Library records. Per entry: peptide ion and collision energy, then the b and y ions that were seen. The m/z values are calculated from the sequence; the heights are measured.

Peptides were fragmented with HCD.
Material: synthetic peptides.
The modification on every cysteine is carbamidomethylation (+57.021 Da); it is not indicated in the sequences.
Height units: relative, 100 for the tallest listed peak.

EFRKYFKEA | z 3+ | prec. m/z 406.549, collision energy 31
<pre>
    m/z:347.193, rel:84, ann:y3
    m/z:494.261, rel:72, ann:y4
    m/z:500.274, rel:100, ann:b7²⁺
    m/z:544.798, rel:26, ann:y8²⁺
    m/z:561.314, rel:38, ann:b4
    m/z:564.795, rel:94, ann:b8²⁺
    m/z:724.378, rel:32, ann:b5
    m/z:871.446, rel:62, ann:b6
</pre>

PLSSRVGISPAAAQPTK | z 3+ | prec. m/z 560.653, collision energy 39
<pre>
    m/z:147.113, rel:30, ann:y1
    m/z:211.144, rel:14, ann:b2
    m/z:248.160, rel:27, ann:y2
    m/z:271.158, rel:2, ann:b5²⁺
    m/z:298.176, rel:3, ann:b3
    m/z:345.213, rel:100, ann:y3
    m/z:349.203, rel:8, ann:b7²⁺
    m/z:385.208, rel:1, ann:b4
    m/z:392.222, rel:9, ann:y8²⁺
    m/z:405.745, rel:3, ann:b8²⁺
    m/z:449.261, rel:8, ann:b9²⁺
    m/z:473.272, rel:3, ann:y4
    m/z:497.788, rel:4, ann:b10²⁺
    m/z:533.306, rel:10, ann:b11²⁺
    m/z:541.309, rel:5, ann:b5
    m/z:544.309, rel:9, ann:y5
    m/z:568.825, rel:4, ann:b12²⁺
    m/z:615.346, rel:17, ann:y6
    m/z:640.378, rel:1, ann:b6
    m/z:686.383, rel:18, ann:y7
    m/z:691.891, rel:2, ann:y14²⁺
    m/z:697.399, rel:16, ann:b7
    m/z:735.407, rel:17, ann:y15²⁺
    m/z:783.436, rel:20, ann:y8
    m/z:791.949, rel:10, ann:y16²⁺
    m/z:810.483, rel:11, ann:b8
    m/z:897.515, rel:16, ann:b9
    m/z:1040.573, rel:4, ann:y11
    m/z:1065.605, rel:3, ann:b11
    m/z:1136.642, rel:2, ann:b12
    m/z:1207.679, rel:2, ann:b13
</pre>

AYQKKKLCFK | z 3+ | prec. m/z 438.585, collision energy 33
<pre>
    m/z:147.113, rel:100, ann:y1
    m/z:235.108, rel:19, ann:b2
    m/z:294.181, rel:44, ann:y2
    m/z:454.212, rel:60, ann:y3
    m/z:476.294, rel:43, ann:y7²⁺
    m/z:540.323, rel:25, ann:y8²⁺
    m/z:567.296, rel:70, ann:y4
    m/z:621.855, rel:76, ann:y9²⁺
    m/z:695.391, rel:60, ann:y5
    m/z:823.486, rel:84, ann:y6
    m/z:951.581, rel:36, ann:y7
</pre>